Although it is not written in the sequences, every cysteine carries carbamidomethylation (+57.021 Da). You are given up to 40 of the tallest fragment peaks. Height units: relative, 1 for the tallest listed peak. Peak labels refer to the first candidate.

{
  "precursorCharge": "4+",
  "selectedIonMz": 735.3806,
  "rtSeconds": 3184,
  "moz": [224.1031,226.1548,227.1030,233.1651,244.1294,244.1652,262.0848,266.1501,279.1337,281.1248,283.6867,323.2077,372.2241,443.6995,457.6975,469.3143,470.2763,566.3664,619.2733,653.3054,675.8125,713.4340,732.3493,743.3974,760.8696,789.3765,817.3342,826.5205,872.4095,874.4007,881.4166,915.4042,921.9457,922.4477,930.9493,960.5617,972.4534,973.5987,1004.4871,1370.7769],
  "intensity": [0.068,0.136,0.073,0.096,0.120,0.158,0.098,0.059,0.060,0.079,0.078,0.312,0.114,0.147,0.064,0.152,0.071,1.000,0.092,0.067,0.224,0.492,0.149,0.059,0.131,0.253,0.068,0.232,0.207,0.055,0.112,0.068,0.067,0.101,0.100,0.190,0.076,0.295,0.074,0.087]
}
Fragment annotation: y2 244.1652, y4 469.3143, y5 566.3664, y5²⁺ 283.6867, y6 713.4340, y7 826.5205, y8 973.5987, y13 1370.7769, y18²⁺ 960.5617, y2-H2O 226.1548, b17-H2O²⁺ 881.4166, PE internal 227.1030, TC internal 262.0848, PPK internal 323.2077, FPPK internal 470.2763
Proposed sequence: STCSKPTCPPPELLGGPSVFIFPPKPK
Confidence: 90%
Modifications: only the fixed ones; Molecular formula: C135H212N32O37S2; Calculated monoisotopic mass: 2937.5133 Da; Precursor mass error: -6.8 ppm; Share of listed intensity explained: 57%; Cleavages seen: 8 of 26; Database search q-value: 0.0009; Observed mass: 2937.493 Da; Termini: one end was not made by the enzyme; Order not shown by the fragments: S1-P9, P10-L14, G15-V19, P24-K25, P26-K27

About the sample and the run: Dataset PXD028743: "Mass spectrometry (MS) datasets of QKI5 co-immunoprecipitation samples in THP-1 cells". Sample species: Homo sapiens. Sample details: strain: THP-1; material: nuclear lysate; treatment: anti-QKI5 immunoprecipitation. The digest was prepared with trypsin. How were the spectra acquired? On Q Exactive, using HCD.